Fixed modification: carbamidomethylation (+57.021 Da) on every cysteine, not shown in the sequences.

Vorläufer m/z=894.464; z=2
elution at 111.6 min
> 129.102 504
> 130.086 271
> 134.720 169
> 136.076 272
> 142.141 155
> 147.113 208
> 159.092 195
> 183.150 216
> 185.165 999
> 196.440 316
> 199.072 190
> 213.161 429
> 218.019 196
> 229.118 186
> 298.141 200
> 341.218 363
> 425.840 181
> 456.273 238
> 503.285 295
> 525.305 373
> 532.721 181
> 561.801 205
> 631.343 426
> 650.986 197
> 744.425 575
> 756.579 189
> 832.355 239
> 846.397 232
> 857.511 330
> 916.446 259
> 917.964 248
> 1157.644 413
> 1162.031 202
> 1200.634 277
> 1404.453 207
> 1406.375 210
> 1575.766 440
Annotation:
ion	m/z
a2	185.165
y6	744.425
y1-H2O	129.102
y13	1575.766
b2	213.161
y5	631.343
y9	1157.644
internal NLL	341.218
y7	857.511
y4	503.285
y1-NH3	130.086
y1	147.113
immonium W	159.092
internal EV	229.118
Call: LVSDSEWNLLQQEVK, 99%
Modified residues: none | Molecular formula: C79H126N20O27 | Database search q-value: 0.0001 | Organism: Sparus aurata | Observed mass: 1786.913 Da

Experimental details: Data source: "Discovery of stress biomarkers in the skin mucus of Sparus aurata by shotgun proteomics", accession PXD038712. The sample originates from Sparus aurata. Recorded for this sample: material: skin mucus; treatment: hypoxia. Proteolysis: trypsin. Acquisition instrument: Q Exactive.